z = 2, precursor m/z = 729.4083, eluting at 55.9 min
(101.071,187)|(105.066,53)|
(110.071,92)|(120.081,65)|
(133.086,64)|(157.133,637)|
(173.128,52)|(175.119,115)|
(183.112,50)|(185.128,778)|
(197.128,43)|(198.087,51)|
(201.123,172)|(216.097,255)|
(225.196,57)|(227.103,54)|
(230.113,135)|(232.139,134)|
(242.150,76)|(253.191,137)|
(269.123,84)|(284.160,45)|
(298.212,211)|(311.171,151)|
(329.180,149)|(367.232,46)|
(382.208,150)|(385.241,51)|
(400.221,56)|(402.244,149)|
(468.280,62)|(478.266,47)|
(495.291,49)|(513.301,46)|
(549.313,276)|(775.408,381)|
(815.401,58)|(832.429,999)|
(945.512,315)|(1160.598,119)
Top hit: ALLSQLGPEFGLGR (almost certain, 99%)
Mods: none
Error: -1.2 ppm
Explained intensity: 85%
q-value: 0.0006
Measured neutral mass: 1456.802 Da
Annotation:
ion	m/z
imm. Q	101.071
imm. F	120.081
a2	157.133
internal LS-CO	173.128
y1	175.119
internal LS-H2O	183.112
b2	185.128
internal SQ-H2O	198.087
internal LS	201.123
internal SQ	216.097
internal PE	227.103
y2	232.139
internal QL	242.150
b3	298.212
internal LSQ-H2O	311.171
internal LSQ	329.180
b4-H2O	367.232
b4	385.241
y4	402.244
b5-H2O	495.291
b5	513.301
y5	549.313
y7	775.408
y8-NH3	815.401
y8	832.429
y9	945.512
y11	1160.598

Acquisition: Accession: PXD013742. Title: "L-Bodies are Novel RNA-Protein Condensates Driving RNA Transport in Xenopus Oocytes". The sample derives from Xenopus laevis. Sample conditions: material: oocyte lysate, cross-linked, size-exclusion void-volume fractions; time: stage II oocyte. Digestion: trypsin. Tandem mass spectra were obtained on Q Exactive.